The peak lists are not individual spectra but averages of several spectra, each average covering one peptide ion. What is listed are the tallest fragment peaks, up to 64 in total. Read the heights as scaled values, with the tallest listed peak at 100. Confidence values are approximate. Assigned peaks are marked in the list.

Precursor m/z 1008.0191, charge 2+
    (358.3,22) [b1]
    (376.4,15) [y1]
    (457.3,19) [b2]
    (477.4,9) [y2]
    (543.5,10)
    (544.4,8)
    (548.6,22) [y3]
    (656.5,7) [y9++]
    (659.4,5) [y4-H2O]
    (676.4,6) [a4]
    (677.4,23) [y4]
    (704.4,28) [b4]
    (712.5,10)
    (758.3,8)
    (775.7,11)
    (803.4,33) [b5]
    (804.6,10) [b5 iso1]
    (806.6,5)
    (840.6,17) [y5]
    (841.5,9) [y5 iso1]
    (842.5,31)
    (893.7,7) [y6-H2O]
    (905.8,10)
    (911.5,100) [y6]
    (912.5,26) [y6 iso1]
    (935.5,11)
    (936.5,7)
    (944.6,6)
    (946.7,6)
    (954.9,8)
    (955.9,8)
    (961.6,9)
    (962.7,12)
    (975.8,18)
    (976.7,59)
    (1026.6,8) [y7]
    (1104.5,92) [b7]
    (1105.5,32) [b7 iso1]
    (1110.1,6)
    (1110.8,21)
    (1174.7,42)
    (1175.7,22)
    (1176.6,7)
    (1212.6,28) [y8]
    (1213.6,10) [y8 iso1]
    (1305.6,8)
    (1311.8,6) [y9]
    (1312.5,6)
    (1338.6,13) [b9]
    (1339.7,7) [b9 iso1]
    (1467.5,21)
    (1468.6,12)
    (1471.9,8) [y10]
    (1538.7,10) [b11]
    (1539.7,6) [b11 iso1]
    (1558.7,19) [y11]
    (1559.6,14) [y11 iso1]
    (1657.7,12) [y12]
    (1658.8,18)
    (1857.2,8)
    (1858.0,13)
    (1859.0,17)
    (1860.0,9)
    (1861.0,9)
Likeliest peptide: (+229.16)-QVSC(+57.02)VWDAYEATK(+229.16) (confident, 99%)
Modified residues: a TMT 6/10/11-plex tag on the N-terminus, carbamidomethylation on C4 and a TMT 6/10/11-plex tag on K13 | Formula: C84[13C]8H141N19[15N]2O27S | Theoretical neutral mass: 2014.0236 Da | Explained intensity: 58% | Order not fixed by the main ion series: none

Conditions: Sample organism: Zea mays. Fragmented by CID. MS2 resolution: low (0.5 m/z tolerance).